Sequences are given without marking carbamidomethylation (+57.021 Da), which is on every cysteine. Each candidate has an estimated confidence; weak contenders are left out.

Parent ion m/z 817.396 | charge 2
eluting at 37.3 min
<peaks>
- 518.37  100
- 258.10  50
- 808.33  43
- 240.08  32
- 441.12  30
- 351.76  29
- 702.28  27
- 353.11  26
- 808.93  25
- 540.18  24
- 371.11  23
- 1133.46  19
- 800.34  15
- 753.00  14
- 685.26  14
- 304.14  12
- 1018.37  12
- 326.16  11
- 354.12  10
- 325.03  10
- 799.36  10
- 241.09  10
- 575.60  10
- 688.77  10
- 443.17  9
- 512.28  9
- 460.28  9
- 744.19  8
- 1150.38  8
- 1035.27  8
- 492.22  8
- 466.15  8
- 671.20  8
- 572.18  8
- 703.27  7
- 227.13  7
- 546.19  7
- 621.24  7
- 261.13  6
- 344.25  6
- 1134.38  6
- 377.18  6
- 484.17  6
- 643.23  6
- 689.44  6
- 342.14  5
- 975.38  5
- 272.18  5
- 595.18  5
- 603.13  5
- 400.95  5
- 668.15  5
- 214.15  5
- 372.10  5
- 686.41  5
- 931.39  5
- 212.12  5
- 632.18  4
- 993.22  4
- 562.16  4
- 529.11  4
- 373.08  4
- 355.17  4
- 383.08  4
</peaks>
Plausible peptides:
1. EQLLDSMDLERER	confident, 99%
Bonds covered: 8 of 12 | Source protein: Elongation factor 4 (lepA, P37949) | Residues: 48-60 | Species: Bacillus subtilis | Precursor neutral mass: 1632.777 Da
Interpreted peaks: y(2)+ (304.14); y(3)+ (460.28); y(5)+ (702.28); y(8)+ (1035.27); y(8)++ (518.37); y(9)+ (1150.38); y(9)++ (575.60); y(11)++ (688.77); y(12)++ (753.00); b(2)+ (258.10); b(3)+ (371.11); b(4)+ (484.17); y(3)-NH3+ (443.17); y(4)-NH3+ (572.18); y(5)-NH3+ (685.26); y(7)-NH3+ (931.39); y(8)-NH3+ (1018.37); y(9)-NH3+ (1133.46); b(2)-H2O+ (240.08); b(3)-H2O+ (353.11); b(4)-H2O+ (466.15); b(6)-H2O+ (668.15); b(7)-H2O+ or y(6)-H2O+ (799.36); b(7)-NH3+ or y(6)-NH3+ (800.34); prec-H2O++ (808.33); b(3)+ isotope (372.10); y(5)+ isotope (703.27); y(9)-NH3+ isotope (1134.38)

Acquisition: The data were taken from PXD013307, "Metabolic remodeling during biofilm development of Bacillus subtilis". Biological source: Bacillus subtilis subsp. subtilis NCIB 3610 = ATCC 6051 = DSM 10. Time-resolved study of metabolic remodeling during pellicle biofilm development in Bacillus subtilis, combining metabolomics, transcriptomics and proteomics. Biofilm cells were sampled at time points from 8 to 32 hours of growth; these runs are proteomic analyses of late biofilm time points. Sample conditions: strain: NCIB 3610; material: pellicle biofilm cells; time: 28 h. Proteins were subjected to digestion with trypsin. Tandem mass spectra were obtained by HCD. Fragments were measured at unit resolution, so match them within 0.5 m/z.